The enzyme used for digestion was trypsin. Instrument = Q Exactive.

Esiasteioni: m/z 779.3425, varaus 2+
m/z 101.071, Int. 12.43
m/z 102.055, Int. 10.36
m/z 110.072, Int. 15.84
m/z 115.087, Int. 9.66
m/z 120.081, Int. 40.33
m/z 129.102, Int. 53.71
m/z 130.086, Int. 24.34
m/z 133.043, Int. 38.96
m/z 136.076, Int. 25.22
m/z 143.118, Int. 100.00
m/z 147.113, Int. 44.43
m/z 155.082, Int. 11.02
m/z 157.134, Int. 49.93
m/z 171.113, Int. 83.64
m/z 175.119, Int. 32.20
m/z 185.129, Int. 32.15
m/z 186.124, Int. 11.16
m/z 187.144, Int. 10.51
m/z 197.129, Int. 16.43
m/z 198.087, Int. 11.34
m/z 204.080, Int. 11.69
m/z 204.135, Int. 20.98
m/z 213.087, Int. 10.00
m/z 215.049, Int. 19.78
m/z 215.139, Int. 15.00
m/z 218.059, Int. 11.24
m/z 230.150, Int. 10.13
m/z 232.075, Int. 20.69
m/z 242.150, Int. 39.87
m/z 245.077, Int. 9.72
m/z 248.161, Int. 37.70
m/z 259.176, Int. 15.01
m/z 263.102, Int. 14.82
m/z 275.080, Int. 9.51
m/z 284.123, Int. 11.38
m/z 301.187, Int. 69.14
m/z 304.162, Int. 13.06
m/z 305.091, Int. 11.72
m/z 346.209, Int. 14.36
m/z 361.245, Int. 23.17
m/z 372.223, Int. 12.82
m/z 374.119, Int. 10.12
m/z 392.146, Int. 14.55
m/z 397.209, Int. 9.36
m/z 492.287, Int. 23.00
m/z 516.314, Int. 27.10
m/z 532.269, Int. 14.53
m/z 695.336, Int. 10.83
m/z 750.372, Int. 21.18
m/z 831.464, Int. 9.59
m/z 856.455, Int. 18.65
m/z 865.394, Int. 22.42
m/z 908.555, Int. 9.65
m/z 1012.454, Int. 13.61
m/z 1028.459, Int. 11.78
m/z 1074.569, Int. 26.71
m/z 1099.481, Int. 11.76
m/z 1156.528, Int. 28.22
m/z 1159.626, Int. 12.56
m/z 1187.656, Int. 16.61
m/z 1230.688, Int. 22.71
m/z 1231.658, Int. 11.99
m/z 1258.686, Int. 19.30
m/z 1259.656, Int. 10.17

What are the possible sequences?
  GLAC[Carbamidomethyl]GSFDEEMLTK (prob. 0.90)

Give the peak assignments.
imm. E = 102.055; imm. F = 120.081; y1-H2O = 129.102; y1-NH3 = 130.086; imm. C(cam) = 133.043; a2 = 143.118; y1 = 147.113; b2 = 171.113; y2-H2O = 230.150; b3 = 242.150; y2 = 248.161; internal-C[Carbamidomethyl]GS = 305.091; y3 = 361.245; internal-DEE = 374.119; internal-FDE = 392.146; y4 = 492.287; y6 = 750.372; y7 = 865.394; y10 = 1156.528

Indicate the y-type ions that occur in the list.
y1, y2, y3, y4, y6, y7 and y10.

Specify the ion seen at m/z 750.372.
What appears at m/z 750.372 is y6, namely the last 6 residues (EEMLTK), charge 1+.

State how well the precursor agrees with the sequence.
Computed m/z 779.3498, giving -9.4 ppm error.

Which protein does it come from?
Membrane-associated progesterone receptor component 1 (NCU07286, Q7S981), residues 113 to 126.